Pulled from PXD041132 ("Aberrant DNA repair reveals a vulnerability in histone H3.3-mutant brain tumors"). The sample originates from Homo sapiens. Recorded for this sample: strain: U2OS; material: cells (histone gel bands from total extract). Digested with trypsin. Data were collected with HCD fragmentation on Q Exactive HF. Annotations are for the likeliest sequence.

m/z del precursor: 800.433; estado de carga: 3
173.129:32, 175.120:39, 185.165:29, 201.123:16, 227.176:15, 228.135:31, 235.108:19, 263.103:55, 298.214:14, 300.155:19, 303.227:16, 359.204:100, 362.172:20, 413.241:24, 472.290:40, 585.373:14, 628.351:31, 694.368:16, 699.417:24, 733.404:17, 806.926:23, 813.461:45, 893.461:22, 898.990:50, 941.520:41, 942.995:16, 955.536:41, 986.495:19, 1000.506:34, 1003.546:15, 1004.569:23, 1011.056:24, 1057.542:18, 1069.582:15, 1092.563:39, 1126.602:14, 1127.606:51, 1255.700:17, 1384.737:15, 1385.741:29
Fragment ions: y1 +R at 175.120, y3 +PS at 359.204, y4 +L at 472.290, y5 +L at 585.373, y6 +N at 699.417, y7 +N at 813.461, y8 +Q at 941.520, y9 +W at 1127.606, y10 +K at 1255.700, y10++ at 628.351, y11 +E at 1384.737, y13++ +DL at 806.926, y14++ +K[Propionyl] at 898.990, y15++ +L at 955.536, y18++ +DVQ at 1126.602, b2 +FD at 263.103, b3 +V at 362.172, y4-NH3++ at 228.135, y16-NH3++ at 1011.056, a2 at 235.108, int. LL at 227.176, int. LK[Propionyl] at 298.214, int. K[Propionyl]D at 300.155, int. LK[Propionyl]D at 413.241
Proposed sequence: FDVQLK[Propionyl]DLEKWQNNLLPSR [90%]
PTMs: propionylation on K6
Theoretical neutral mass: 2398.2645 Da
Intensity explained: 68%
Protein match: Small ribosomal subunit protein uS8 (RPS15A, P62244)
Measured neutral mass: 2398.277 Da
Order not shown by the fragments: D7-L8, P17-S18